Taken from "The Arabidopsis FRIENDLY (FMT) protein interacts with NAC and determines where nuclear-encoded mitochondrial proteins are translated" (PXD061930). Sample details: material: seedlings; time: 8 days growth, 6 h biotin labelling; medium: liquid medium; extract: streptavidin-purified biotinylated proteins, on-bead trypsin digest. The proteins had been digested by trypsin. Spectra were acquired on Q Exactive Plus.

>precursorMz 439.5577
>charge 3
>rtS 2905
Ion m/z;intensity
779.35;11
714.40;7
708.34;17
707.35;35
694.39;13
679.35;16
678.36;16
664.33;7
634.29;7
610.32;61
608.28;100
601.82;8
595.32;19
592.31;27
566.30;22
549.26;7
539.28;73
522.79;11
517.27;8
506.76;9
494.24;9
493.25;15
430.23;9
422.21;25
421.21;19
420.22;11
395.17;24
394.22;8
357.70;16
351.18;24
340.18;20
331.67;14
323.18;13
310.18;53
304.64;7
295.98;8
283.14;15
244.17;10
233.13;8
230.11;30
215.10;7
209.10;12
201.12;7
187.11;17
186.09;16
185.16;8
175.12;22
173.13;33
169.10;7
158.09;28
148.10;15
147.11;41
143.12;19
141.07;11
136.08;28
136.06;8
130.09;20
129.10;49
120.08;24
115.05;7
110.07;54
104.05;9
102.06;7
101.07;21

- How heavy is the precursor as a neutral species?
  Using (m/z − 1.00728) × 3, the mass is 1315.651 Da.

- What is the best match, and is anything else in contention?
  * GGVHAADVATQYK, 0.99

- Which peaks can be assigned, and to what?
  101.07	imm Q
110.07	imm H
115.05	b2
129.10	y1-H2O
130.09	y1-NH3
136.08	imm Y
147.11	y1
187.11	int. DV-CO
209.10	int. HA
215.10	int. DV
230.11	int. TQ
304.64	b7^2+
310.18	y2
323.18	a4
351.18	b4
394.22	a5
395.17	int. HAAD
420.22	y3-H2O
421.21	y3-NH3
422.21	b5
493.25	b6
539.28	y4
592.31	y5-H2O
608.28	b7
610.32	y5
679.35	a8
707.35	b8

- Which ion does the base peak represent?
  The ion b7 accounts for m/z 608.28: the first 7 residues (GGVHAAD), charge 1+.

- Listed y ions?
  y1, y2, y4 and y5.

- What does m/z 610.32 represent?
  m/z 610.32 is due to y5, that is, the last 5 residues (ATQYK), charge 1+.